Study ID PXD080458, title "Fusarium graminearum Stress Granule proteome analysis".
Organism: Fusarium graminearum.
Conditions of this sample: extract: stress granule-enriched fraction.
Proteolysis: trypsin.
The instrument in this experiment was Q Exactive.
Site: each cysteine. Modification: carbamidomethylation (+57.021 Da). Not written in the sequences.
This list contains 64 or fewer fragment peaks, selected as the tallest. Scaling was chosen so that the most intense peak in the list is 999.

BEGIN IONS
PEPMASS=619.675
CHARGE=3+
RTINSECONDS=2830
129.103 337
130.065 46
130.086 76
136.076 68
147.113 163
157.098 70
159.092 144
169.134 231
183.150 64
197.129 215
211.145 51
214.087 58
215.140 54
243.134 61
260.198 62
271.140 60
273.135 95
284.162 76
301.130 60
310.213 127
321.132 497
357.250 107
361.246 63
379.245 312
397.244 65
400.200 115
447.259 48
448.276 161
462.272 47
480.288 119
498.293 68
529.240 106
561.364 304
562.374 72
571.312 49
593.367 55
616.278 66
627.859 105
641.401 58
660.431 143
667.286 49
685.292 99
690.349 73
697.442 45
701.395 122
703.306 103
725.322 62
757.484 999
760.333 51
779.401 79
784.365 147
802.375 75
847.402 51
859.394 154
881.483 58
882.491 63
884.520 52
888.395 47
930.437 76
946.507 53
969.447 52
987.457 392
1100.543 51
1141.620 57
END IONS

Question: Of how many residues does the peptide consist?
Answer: It has 18 residues.

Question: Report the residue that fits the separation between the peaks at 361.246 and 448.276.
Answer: With a residue mass of 87.032, serine (S) matches the gap of 87.030.

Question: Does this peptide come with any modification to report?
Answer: Negative.

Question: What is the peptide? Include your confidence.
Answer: VYHESSVGAGLPVISTLK - confident

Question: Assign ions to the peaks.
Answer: y1-H2O+ = 129.103, y1-NH3+ = 130.086, Imm-Y = 136.076, y1+ = 147.113, VG internal = 157.098, PV-CO internal = 169.134, LP-CO internal = 183.150, PV internal = 197.129, LP internal = 211.145, TL internal = 215.140, y2+ = 260.198, YH-CO internal = 273.135, YH internal = 301.130, LPV internal = 310.213, y3+ = 361.246, y7++ = 379.245, PVIS internal = 397.244, b3+ = 400.200, y4+ = 448.276, PVIST internal = 498.293, b4+ = 529.240, y5+ = 561.364, b5+ = 616.278, y6+ = 660.431, b6-H2O+ = 685.292, b6+ = 703.306, y7+ = 757.484, b7-H2O+ = 784.365, b7+ = 802.375, b8+ = 859.394, b9+ = 930.437, b10-H2O+ = 969.447, b10+ = 987.457, b11+ = 1100.543

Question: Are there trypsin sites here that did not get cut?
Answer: No missed sites.